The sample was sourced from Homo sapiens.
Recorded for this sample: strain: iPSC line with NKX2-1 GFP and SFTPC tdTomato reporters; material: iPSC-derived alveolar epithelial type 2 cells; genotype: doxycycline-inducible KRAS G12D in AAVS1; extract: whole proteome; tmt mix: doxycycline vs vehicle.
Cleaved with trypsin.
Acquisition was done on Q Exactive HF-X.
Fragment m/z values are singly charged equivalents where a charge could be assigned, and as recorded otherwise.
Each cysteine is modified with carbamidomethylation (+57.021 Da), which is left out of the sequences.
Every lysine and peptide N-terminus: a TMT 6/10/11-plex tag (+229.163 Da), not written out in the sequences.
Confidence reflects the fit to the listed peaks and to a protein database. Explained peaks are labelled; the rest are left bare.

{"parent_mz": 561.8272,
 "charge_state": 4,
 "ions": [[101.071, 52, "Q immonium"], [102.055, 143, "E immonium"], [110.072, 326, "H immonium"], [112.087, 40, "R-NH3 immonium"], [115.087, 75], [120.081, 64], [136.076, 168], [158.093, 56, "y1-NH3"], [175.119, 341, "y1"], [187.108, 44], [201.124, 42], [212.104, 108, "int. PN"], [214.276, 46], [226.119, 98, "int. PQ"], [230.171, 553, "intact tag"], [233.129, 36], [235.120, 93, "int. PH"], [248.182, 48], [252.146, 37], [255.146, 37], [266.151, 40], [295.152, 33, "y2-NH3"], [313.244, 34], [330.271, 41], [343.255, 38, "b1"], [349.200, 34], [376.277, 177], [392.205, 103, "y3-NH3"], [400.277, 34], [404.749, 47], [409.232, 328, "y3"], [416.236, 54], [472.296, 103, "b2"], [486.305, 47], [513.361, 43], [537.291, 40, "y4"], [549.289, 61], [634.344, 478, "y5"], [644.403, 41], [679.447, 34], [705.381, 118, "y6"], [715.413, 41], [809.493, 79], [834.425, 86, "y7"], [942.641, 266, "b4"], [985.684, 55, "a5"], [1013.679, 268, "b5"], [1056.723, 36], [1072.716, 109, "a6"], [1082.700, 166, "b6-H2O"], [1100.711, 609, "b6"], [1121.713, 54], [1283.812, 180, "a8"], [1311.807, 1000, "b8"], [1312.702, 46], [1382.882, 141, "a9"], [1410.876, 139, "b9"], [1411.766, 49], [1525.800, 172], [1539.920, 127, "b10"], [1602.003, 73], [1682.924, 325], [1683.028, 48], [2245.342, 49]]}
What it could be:
1) LELKASPNVEAPQPHR | secure, 99%
Calculated monoisotopic mass: 2243.2792 Da
Matched intensity: 73%
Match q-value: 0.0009
Source protein: Lipopolysaccharide-responsive and beige-like anchor protein (LRBA, P50851)
Location: 1256-1271
Organism: Homo sapiens